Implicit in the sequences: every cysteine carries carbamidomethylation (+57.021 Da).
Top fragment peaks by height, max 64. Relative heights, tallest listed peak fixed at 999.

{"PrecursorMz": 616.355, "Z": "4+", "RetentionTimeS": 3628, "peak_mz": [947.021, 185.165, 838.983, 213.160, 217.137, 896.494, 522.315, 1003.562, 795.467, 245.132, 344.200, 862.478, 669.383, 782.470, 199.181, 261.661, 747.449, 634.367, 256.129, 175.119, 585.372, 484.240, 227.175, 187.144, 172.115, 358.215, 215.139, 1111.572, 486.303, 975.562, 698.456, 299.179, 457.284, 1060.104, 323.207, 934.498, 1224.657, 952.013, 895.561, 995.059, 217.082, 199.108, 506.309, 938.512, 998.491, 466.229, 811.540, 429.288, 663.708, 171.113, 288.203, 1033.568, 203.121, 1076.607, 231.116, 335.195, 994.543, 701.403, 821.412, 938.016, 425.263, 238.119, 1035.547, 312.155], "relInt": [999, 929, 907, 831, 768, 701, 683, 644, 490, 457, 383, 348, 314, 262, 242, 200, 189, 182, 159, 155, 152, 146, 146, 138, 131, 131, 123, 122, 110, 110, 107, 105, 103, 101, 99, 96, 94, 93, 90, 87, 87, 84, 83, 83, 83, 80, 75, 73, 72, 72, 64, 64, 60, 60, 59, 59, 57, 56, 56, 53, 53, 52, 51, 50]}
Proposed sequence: LVMLLTDSPNIRDVILFPHLR
Probability: 99%
Alternative assignments: none
Modified residues: none; Elemental formula: C113H188N30O29S; Calculated mass: 2461.3879 Da; Share of listed intensity explained: 75%; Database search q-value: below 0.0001; Order taken from the database: L1-V2, P9-I15
Peak annotations: 947.021 (y16++) | 185.165 (a2) | 838.983 (y14++) | 213.160 (b2) | 217.137 (ML-CO internal) | 896.494 (y15++) | 522.315 (y4) | 1003.562 (y17++) | 795.467 (y13++) | 245.132 (ML internal) | 344.200 (b3) | 669.383 (y5) | 782.470 (y6) | 199.181 (LL-CO internal) | 261.661 (y4++) | 175.119 (y1) | 227.175 (LL internal) | 187.144 (LT-CO internal) | 358.215 (MLL internal) | 215.139 (LT internal) | 457.284 (b4) | 1060.104 (y18++) | 217.082 (TD internal) | 938.512 (y16-NH3++) | 429.288 (a4) | 288.203 (y2) | 203.121 (VM-CO internal) | 231.116 (VM internal) | 335.195 (y5++) | 938.016 (y16-H2O++) | 425.263 (y3)

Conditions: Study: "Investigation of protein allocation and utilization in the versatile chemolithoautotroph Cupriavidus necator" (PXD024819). Sample origin: Cupriavidus necator H16. The enzyme used for digestion was trypsin. The instrument was Q Exactive HF, and the fragmentation method was HCD.